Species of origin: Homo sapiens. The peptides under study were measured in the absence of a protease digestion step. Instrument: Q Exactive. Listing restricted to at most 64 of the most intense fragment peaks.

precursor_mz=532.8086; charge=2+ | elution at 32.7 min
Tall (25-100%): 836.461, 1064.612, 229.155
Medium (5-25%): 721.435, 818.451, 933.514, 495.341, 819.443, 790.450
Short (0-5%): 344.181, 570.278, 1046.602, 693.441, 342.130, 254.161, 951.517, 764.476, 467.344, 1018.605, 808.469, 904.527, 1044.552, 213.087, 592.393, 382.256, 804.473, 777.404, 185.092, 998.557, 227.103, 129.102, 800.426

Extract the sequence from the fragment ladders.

The precursor is at m/z 532.8086, its charge is 2+, and its neutral mass is 1063.603 Da.

With water plus a proton (19.018) as the starting point, the y ladder from the C-terminus reads:
y2 229.155: +210.137 = a gap that may be L/I + P (this step gives no order)
y3 344.181: +115.026 = D
y5 570.278: +226.097 = a gap that may be E + P (this step gives no order)
Gap from the last y ion to MH+: 494.33 = residues not identified by this step

Reading from the N-terminal end, the b series starts at a proton (1.007):
b2 254.161: +253.154 = a gap that may be P + R (this step gives no order)
b3 382.256: +128.095 = K
b4 495.341: +113.085 = L/I
b5 592.393: +97.052 = P
b6 721.435: +129.042 = E
b7 836.461: +115.026 = D
b8 933.514: +97.053 = P
Interval from the last b ion to the full peptide (MH+ less H2O): 113.09 = L/I

Partial sequence: {253.154}KLPEDPL. Leu and Ile weigh the same, so both are written L.

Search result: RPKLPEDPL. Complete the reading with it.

253.154 = RP (calculated 253.154)
Whole peptide: calculated 1063.603 Da, measured 1063.603.

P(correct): 99%
Assignments: 185.092 (internal DP-CO); 213.087 (internal DP); 227.103 (internal PE); 229.155 (y2); 254.161 (b2); 342.130 (internal PED); 344.181 (y3); 382.256 (b3); 467.344 (a4); 495.341 (b4); 570.278 (y5); 592.393 (b5); 693.441 (a6); 721.435 (b6); 808.469 (a7); 818.451 (b7-H2O); 819.443 (b7-NH3); 836.461 (b7); 933.514 (b8); 1064.612 (p)